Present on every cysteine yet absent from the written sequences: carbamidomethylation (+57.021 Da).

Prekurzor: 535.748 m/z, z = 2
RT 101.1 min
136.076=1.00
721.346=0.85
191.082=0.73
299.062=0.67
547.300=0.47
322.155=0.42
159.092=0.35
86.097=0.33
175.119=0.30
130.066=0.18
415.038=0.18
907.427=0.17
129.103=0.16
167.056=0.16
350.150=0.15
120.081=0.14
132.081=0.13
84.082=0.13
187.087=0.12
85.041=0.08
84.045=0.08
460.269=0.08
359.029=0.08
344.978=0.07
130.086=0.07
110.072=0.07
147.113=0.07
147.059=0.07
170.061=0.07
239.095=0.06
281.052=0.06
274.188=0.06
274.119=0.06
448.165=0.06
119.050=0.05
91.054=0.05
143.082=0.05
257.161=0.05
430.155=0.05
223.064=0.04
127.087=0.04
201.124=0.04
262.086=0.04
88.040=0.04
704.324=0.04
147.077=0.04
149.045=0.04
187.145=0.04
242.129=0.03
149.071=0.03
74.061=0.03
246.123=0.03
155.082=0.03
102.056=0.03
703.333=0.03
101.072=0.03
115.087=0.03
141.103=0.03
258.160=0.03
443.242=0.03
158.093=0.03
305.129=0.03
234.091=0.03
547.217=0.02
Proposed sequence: YWM[+15.9949]NWVR (confidence 0.98)
Modifications: oxidation on M3 | Molecular formula: C51H67N13O11S | Monoisotopic mass: 1069.4804 Da | Intensity explained: 42% | Measured neutral mass: 1069.481 Da
Matched peaks: 136.076 -> imm. Y, 721.346 -> y5, 322.155 -> a2, 159.092 -> imm. W, 175.119 -> y1, 907.427 -> y6, 350.150 -> b2, 460.269 -> y3, 274.188 -> y2, 448.165 -> internal WM[+15.9949]N, 257.161 -> y2-NH3, 262.086 -> internal M[+15.9949]N, 704.324 -> y5-NH3, 443.242 -> y3-NH3, 158.093 -> y1-NH3, 234.091 -> internal M[+15.9949]N-CO

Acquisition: Protein cleavage by trypsin. Peptides were fragmented with HCD and the spectra were recorded on Q Exactive HF.